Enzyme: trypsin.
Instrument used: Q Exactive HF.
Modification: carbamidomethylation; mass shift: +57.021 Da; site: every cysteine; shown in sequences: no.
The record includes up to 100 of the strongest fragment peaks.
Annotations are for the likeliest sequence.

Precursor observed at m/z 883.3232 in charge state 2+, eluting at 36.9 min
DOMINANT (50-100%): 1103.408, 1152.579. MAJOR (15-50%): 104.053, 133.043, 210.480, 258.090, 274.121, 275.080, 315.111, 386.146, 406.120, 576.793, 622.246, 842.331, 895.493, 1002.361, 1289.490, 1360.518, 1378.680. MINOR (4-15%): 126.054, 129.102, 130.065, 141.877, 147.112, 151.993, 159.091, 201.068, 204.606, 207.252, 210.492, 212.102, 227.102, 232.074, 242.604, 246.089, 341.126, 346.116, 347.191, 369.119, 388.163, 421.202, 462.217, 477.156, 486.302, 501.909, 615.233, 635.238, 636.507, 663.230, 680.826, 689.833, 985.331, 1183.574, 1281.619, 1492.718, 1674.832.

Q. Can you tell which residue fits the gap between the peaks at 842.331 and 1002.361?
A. Delta = 160.030; match: cysteine (C) with carbamidomethylation (residue mass 160.031).

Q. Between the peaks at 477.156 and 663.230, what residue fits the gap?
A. The gap equals 186.074 and corresponds to tryptophan (W), which has a residue mass of 186.079.

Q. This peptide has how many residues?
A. 14 residues.

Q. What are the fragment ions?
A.
1103.408	y(9)
1289.490	y(10)
1002.361	y(8)
842.331	y(7)
406.120	b(3)
104.053	immonium M
275.080	int(NC)
133.043	immonium C(cam)
622.246	y(5)
1360.518	y(11)
246.089	b(2)
129.102	y(1)-H2O
477.156	b(4)
346.116	int(NCA)
147.112	y(1)
232.074	int(CA)
462.217	y(4)
985.331	y(8)-NH3
159.091	immonium W
635.238	a(5)
347.191	y(3)
663.230	b(5)

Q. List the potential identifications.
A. {"MNCAWTCGYCDAEK": "near certain"}